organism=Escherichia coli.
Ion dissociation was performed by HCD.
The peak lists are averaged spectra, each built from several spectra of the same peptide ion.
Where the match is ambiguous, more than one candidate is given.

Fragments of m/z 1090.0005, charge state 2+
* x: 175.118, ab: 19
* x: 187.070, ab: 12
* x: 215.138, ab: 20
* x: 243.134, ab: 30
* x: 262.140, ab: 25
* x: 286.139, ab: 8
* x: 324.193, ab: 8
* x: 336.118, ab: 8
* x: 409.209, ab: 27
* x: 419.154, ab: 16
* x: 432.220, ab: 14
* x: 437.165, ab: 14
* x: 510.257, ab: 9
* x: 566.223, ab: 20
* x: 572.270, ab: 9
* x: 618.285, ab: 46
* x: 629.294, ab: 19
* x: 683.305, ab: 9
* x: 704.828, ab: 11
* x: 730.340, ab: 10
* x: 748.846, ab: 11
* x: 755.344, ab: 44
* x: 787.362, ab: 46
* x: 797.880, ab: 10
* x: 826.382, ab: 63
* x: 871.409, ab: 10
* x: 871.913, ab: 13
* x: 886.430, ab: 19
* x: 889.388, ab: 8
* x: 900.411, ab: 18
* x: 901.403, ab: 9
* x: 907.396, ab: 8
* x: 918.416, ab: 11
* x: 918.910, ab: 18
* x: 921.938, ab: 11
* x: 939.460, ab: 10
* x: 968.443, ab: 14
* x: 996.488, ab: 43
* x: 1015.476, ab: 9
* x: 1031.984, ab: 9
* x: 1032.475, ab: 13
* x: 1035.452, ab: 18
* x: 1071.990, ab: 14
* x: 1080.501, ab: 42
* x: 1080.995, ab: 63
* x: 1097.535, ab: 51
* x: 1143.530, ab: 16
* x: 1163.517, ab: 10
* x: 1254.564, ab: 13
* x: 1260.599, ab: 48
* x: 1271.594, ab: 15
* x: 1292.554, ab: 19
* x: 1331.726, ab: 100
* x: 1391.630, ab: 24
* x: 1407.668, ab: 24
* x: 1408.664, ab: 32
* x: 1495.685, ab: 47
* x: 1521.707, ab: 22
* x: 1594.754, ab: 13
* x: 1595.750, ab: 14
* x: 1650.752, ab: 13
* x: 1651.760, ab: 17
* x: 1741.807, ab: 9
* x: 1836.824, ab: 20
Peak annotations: [(175.118, "y1 +R"), (432.220, "y3 +QE"), (618.285, "y5 +GE"), (755.344, "y6 +H"), (826.382, "y7 +A"), (939.460, "y8 +I"), (996.488, "y9 +G"), (1097.535, "y10 +T"), (1260.599, "y11 +Y"), (1407.668, "y12 +F"), (243.134, "b2 +EL"), (1080.501, "y10-NH3"), (324.193, "b3-H2O"), (510.257, "b5-H2O"), (901.403, "b8-H2O"), (215.138, "a2"), (1080.995, "parent-H2O++"), (187.070, "int. GE"), (286.139, "int. VGE"), (1408.664, "y12 isotope")]
Best candidate: ELVGEEN(deam)FYTGIAHGEQER [secure, 99%]
PTMs: deamidation on N7
Formula: C94H139N25O35
Calculated monoisotopic mass: 2177.9865 Da
Intensity explained: 43%
Protein: NADH-quinone oxidoreductase subunit G (nuoG, P33602)
Location: 330-348
Organism: Escherichia coli